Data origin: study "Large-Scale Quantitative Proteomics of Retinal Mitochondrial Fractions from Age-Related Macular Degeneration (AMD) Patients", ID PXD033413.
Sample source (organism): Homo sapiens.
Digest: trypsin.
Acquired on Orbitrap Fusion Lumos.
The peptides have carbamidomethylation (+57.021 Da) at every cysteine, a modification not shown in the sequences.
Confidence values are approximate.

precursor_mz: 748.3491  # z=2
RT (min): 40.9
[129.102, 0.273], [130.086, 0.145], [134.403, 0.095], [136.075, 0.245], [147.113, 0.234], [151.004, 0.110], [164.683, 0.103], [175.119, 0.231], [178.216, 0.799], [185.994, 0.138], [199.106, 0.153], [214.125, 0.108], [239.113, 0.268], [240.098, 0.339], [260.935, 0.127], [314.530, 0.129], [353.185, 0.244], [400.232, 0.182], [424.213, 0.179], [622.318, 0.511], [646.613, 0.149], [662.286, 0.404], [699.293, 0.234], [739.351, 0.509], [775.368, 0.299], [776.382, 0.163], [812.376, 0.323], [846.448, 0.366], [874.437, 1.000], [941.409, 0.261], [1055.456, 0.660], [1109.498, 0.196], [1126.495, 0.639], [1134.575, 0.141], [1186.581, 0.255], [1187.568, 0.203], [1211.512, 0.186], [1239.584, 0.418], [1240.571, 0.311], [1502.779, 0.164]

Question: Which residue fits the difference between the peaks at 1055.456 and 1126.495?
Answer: The observed gap, 71.039, agrees with the residue mass of alanine (A), 71.037.

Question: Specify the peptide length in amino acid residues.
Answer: Length: 12 residues.

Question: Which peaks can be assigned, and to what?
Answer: 1055.456 y8+, 1126.495 y9+, 739.351 p-H2O++, 1239.584 y10+, 240.098 b2-NH3+, 812.376 y6+, 239.113 b2-H2O+, 941.409 y7+, 136.075 imm(Y), 353.185 b3-NH3+, 699.293 y5+, 175.119 y1+, 424.213 b4-NH3+

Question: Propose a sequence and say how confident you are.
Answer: QQIANELNYSCR
Assignment confidence: 99%
Probable second peptide in the scan: FRNEDIVPTNYK, charge 2, m/z 748.38; its peaks: 147.113 y1+, 622.318 y5+, 662.286 b5+, 775.368 b6+, 874.437 b7+, 1186.581 b10+